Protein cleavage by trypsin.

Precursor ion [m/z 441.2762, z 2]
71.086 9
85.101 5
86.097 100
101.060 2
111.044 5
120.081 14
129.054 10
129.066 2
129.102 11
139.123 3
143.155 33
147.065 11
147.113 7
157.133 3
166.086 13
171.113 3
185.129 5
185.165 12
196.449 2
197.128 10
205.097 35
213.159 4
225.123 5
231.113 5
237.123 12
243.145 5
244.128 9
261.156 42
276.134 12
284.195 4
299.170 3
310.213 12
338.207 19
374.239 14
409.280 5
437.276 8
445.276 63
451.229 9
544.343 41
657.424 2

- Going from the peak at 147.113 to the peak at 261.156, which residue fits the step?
  The separation is 114.043, consistent with asparagine (N) at residue mass 114.043.

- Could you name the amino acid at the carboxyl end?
  Lysine, K.

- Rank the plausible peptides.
  [-17.0265]-QLIVAINK
Chance of being right: 99%

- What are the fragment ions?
  86.097 = imm. L/I, 129.102 = y1-H2O, 147.113 = y1, 157.133 = int. AI-CO, 171.113 = int. VA, 185.129 = int. AI, 185.165 = int. IV-CO, 197.128 = a2, 213.159 = int. IV, 225.123 = b2, 243.145 = y2-H2O, 244.128 = y2-NH3, 261.156 = y2, 284.195 = int. IVA, 299.170 = int. AIN, 310.213 = a3, 338.207 = b3, 374.239 = y3, 409.280 = a4, 437.276 = b4, 445.276 = y4, 544.343 = y5, 657.424 = y6

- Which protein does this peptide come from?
  Elongation factor 1-alpha (TEF, Q09069), residues 148 to 155.